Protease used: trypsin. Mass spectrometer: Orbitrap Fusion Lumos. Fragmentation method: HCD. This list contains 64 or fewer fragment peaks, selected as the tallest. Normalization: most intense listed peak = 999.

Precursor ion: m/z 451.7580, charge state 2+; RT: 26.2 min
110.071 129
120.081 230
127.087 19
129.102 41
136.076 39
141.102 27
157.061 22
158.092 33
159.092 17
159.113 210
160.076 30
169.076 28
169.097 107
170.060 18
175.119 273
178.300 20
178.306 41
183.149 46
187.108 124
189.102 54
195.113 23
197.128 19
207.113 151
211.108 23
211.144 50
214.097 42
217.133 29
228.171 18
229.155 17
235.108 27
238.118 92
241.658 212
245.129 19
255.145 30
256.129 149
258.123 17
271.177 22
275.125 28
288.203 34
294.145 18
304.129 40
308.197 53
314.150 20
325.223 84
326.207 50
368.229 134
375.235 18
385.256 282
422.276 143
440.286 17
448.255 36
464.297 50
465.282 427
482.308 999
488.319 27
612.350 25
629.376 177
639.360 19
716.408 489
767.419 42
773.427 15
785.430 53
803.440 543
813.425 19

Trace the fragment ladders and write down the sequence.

Precursor: m/z 451.7580; charge: 2+; neutral mass: 901.501 Da.

The y series goes from the C-terminus, and its starting value is water plus a proton (19.018):
y1 175.119: +156.101 = R
y2 288.203: +113.084 = L/I
y3 385.256: +97.053 = P
y4 482.308: +97.052 = P
y5 629.376: +147.068 = F
y6 716.408: +87.032 = S
y7 803.440: +87.032 = S
Last y -> MH+ (whole peptide): 99.07 = V

The matched peptide reads VSSFPPIR and has a calculated mass of 901.502 Da. Caveat: nothing in these steps tells L from I.

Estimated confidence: near certain
Peak annotations: 120.081 immonium F | 158.092 y1-NH3 | 159.113 a2 | 169.097 b2-H2O | 175.119 y1 | 183.149 PI-CO internal | 187.108 b2 | 195.113 PP internal | 207.113 SF-CO internal | 211.144 PI internal | 217.133 FP-CO internal | 235.108 SF internal | 241.658 y4++ | 245.129 FP internal | 256.129 b3-H2O | 271.177 y2-NH3 | 288.203 y2 | 308.197 PPI internal | 368.229 y3-NH3 | 385.256 y3 | 464.297 y4-H2O | 465.282 y4-NH3 | 482.308 y4 | 612.350 y5-NH3 | 629.376 y5 | 716.408 y6 | 785.430 y7-H2O | 803.440 y7